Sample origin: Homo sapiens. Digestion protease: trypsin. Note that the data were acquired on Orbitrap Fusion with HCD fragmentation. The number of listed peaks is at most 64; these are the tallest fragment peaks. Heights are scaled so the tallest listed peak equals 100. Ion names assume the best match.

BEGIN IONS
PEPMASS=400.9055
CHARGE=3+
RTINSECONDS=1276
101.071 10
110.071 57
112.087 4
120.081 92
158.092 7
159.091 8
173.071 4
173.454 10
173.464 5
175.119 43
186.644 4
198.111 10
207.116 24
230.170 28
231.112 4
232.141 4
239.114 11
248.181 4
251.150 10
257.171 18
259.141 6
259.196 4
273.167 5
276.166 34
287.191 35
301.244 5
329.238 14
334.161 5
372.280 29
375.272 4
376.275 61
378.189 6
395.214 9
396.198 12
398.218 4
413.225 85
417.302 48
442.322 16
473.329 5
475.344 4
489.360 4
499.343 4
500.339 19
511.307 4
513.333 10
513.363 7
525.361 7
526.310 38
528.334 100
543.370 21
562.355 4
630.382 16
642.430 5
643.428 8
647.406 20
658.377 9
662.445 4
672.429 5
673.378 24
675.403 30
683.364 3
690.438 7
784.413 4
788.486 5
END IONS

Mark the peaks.
y_1: 175.119
y_2: 276.166
y_3: 413.225
y_3^2: 207.116
y_4: 526.310
y_5: 673.378
b_1: 287.191
b_3: 528.334
b_4: 675.403
b_5: 788.486
y_1-NH3: 158.092
y_2-NH3: 259.141
y_3-H2O: 395.214
y_3-NH3: 396.198
y_3-H2O^2: 198.111
y_6-NH3: 784.413
b_3-NH3: 511.307
b_4-NH3: 658.377
a_1: 259.196
a_2: 372.280
a_3: 500.339
a_4: 647.406
int. HT: 239.114
int. LH: 251.150
int. FLH: 398.218
Q immonium: 101.071
H immonium: 110.071
R-NH3 immonium: 112.087
F immonium: 120.081
intact tag: 230.170

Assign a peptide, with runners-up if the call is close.
(+229.16)-GLQFLHTR
Match confidence: confident